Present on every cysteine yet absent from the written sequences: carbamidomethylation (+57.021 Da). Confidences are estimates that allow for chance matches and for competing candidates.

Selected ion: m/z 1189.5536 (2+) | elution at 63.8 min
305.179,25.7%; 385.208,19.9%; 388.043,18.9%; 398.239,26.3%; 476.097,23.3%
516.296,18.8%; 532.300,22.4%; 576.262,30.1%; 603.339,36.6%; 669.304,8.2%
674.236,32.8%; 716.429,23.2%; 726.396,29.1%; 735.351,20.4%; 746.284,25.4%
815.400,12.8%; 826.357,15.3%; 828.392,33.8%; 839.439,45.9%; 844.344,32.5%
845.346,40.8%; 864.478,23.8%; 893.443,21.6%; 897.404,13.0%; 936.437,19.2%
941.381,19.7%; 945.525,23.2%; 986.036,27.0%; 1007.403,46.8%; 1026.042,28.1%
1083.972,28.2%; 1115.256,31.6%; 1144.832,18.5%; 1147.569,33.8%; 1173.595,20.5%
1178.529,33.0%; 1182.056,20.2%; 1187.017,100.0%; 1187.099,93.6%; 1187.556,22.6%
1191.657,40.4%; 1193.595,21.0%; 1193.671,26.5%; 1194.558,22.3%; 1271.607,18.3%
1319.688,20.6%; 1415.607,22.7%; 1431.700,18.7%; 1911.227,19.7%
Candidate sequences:
#1 VLGQGDADASDCMNDILAQVASK	60%
Precursor neutral mass: 2377.093 Da
Fragment annotation:
305.179 → y3
398.239 → b4
532.300 → y5
603.339 → y6
716.429 → y7
897.404 → b10-NH3

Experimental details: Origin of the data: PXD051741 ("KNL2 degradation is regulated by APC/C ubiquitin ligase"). The sample analysed here came from Arabidopsis thaliana. Recorded for this sample: extract: IgG bead affinity purification, in-gel tryptic digest. Proteins were digested with trypsin. Instrument: maXis.